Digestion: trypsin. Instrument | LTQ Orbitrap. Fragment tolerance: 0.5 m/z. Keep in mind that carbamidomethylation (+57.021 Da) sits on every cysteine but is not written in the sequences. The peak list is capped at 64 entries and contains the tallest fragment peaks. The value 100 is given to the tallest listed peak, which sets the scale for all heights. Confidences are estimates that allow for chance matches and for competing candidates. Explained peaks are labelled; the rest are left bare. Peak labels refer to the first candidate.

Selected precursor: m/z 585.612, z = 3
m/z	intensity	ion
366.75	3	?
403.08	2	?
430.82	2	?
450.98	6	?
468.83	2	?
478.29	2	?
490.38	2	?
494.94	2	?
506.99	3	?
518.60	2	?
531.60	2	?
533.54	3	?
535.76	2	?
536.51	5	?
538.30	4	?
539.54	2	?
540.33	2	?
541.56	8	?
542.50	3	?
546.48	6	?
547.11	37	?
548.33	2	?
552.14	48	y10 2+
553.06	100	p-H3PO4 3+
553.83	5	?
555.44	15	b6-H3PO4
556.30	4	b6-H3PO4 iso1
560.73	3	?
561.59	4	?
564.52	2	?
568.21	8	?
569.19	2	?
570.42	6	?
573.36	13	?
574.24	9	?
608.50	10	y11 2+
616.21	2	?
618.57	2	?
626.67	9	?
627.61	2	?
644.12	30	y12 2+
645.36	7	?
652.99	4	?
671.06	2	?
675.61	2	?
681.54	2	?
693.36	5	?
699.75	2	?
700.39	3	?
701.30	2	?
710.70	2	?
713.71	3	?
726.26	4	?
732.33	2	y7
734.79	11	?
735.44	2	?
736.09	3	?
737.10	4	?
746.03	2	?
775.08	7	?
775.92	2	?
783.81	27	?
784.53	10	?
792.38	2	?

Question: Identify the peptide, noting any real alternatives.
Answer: S[+79.9663]DSVAINQKPNAGFAR (prob. 85%); else SDS[+79.9663]VAINQKPNAGFAR (prob. 15%)
The site of the modification is ambiguous.

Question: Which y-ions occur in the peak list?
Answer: y7, y10, y11 and y12.

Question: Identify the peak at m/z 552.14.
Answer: mz=552.14; ion=y10 2+; description=the last 10 residues (NQKPNAGFAR), charge 2+

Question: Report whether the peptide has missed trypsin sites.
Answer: No, none.